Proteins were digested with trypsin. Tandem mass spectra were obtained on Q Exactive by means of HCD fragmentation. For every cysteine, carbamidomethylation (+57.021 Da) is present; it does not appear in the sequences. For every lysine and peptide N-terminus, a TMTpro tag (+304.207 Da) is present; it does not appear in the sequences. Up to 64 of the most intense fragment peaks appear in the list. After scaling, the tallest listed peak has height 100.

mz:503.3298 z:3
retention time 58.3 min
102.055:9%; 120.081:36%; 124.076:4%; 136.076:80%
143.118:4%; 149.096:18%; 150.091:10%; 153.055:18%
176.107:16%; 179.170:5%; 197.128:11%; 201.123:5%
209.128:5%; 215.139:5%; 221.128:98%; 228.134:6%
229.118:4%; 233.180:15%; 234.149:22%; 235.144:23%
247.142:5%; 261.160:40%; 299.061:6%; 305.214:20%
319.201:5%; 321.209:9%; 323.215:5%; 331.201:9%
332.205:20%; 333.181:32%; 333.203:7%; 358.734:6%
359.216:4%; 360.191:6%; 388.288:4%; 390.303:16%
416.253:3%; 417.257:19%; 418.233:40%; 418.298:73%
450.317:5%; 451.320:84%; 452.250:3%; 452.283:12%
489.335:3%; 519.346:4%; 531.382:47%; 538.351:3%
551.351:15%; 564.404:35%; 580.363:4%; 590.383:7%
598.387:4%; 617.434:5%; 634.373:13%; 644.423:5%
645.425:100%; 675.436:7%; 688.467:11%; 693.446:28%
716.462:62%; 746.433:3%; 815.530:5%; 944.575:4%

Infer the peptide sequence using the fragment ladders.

From precursor m/z 503.3298 and charge 3+, the neutral mass comes to 1506.968 Da.

y ladder from the C-terminus, baseline water + proton = 19.018:
y1 451.320: +432.302 = K(+304.21)
y2 564.404: +113.084 = L/I
y3 693.446: +129.042 = E
Gap between the last y ion and the whole peptide (MH+): 814.53 = an unresolved gap

Here is the b series, read from the N-terminus and starting from a proton (1.007):
b1 418.298: +417.291 = L/I with the terminal +304.21
b2 531.382: +113.084 = L/I
b3 645.425: +114.043 = N
b4 716.462: +71.037 = A
b5 815.530: +99.068 = V
b6 944.575: +129.045 = E
Interval from the last b ion to the full peptide (MH+ less H2O): 545.39 = perhaps K(+304.21) + L/I (order unknown)

Match: LINAVELK, calculated mass 1506.963 Da. These steps cannot tell L from I.

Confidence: firm
Peaks accounted for: imm E 102.06 | cleaved tag 305.21 | a1 390.30 | b1 418.30 | y1 451.32 | b2 531.38 | y2 564.40 | a3 617.43 | b3 645.43 | y3-H2O 675.44 | a4 688.47 | y3 693.45 | b4 716.46 | b5 815.53 | b6 944.58